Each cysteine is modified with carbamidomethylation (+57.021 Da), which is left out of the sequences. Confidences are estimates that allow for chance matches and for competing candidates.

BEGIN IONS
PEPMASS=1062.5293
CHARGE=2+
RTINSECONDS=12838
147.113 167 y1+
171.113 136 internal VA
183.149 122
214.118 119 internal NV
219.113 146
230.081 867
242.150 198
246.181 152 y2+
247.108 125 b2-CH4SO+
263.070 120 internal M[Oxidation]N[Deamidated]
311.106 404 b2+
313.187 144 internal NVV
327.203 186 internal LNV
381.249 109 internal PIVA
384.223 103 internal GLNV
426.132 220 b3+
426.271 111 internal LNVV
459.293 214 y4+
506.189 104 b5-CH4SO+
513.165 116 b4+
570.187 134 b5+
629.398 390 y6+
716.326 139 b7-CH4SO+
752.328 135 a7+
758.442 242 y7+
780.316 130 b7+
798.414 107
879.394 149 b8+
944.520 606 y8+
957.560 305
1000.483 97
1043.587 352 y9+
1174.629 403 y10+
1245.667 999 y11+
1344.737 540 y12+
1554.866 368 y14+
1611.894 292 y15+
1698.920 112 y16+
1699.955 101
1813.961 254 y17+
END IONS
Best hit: YM[Oxidation]N[Deamidated]SGPIVAMVWEGLNVVK
Reliability: 0.99
Modified residues: oxidation on M2 and deamidation on N3
Calculated mass: 2123.0431 Da
Error: +0.4 ppm
Residues whose order the peaks leave open: Y1-M2, P6-I7, G14-L15, N16-V17

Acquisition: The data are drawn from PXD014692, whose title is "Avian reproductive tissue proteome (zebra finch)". Sample origin: Taeniopygia guttata. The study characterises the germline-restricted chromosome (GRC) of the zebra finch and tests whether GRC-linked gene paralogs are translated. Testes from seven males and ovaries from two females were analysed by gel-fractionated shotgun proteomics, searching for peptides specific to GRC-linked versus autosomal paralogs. Proteins were proteolysed with trypsin. MS2 spectra: HCD, acquired on Q Exactive.